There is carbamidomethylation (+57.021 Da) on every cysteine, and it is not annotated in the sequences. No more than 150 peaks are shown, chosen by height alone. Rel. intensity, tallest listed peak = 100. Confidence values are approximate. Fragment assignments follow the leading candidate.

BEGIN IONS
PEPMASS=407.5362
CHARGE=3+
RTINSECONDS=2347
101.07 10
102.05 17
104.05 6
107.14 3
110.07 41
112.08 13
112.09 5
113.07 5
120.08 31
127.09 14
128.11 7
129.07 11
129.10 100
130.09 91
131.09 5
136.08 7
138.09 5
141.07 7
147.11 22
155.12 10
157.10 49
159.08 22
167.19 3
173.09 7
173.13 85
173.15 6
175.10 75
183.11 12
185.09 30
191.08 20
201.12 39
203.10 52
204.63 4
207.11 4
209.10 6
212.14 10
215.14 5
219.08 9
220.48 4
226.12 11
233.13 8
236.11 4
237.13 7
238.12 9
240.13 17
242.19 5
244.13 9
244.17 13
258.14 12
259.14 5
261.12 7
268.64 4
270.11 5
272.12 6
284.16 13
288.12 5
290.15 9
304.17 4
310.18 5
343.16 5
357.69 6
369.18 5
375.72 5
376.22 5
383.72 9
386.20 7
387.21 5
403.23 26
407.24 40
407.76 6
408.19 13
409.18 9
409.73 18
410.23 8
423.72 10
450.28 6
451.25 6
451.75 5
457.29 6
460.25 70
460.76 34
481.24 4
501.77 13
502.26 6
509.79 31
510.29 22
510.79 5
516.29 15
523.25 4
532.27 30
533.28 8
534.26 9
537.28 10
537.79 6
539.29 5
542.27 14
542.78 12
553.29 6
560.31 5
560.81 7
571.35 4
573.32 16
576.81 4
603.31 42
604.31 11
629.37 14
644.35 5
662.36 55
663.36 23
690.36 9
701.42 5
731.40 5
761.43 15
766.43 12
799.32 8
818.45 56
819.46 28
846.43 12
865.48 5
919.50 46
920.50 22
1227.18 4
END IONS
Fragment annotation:
- 290.15: y2
- 403.23: y3
- 532.27: y4
- 603.31: y5
- 731.40: y6
- 846.43: y7
- 423.72: y7^2
- 501.77: y9^2
- 537.28: y10^2
- 219.08: b2
- 386.20: y3-17
- 357.69: y6-17^2
- 191.08: a2
- 102.05: E immonium
- 104.05: M immonium
- 112.09: R-17 immonium
- 533.28: y4 iso1
- 604.31: y5 iso1
Proposed sequence: M[+15.9949]AGVDKAEIDR
Confidence in the match: high
Mods: oxidation on M1 | Monoisotopic mass: 1219.5867 Da | Precursor error: +0.1 ppm | Share of listed intensity explained: 13% | Measured neutral mass: 1219.587 Da

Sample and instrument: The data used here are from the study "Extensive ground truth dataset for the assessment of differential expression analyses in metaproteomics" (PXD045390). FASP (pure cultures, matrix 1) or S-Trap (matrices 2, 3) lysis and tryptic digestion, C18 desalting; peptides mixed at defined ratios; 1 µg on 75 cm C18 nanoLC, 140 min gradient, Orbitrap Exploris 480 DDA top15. The protease used was trypsin. Run on Orbitrap Exploris 480, fragmented with HCD.